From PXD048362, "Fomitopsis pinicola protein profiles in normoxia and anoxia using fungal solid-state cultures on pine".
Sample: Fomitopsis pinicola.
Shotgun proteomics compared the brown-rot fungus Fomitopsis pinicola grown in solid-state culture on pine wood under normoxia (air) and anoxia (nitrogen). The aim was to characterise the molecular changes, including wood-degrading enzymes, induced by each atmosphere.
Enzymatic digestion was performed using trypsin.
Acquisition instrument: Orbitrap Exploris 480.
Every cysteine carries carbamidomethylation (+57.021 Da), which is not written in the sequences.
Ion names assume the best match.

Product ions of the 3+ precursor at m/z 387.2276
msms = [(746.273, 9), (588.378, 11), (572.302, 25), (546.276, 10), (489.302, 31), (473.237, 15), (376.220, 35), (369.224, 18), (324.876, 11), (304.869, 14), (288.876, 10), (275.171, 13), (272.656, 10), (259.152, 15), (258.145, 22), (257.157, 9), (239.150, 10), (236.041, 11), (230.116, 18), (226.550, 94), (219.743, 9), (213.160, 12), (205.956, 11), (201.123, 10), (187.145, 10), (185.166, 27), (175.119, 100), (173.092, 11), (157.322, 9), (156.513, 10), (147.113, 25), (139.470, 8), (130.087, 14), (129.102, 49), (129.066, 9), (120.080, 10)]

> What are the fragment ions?
147.113,y1
275.171,y2
376.220,y3
489.302,y4
588.378,y5
473.237,b5
572.302,b6
129.102,y1-H2O
130.087,y1-NH3
258.145,y2-NH3

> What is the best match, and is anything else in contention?
- GKDTAVVITQK - 0.99

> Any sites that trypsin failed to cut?
1, on the C-terminal side of K2.

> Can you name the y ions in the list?
y1, y2, y3, y4 and y5.

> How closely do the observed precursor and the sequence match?
The deviation from the calculated m/z of 387.2276 is +0.1 ppm.

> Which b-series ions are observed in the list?
b5 and b6.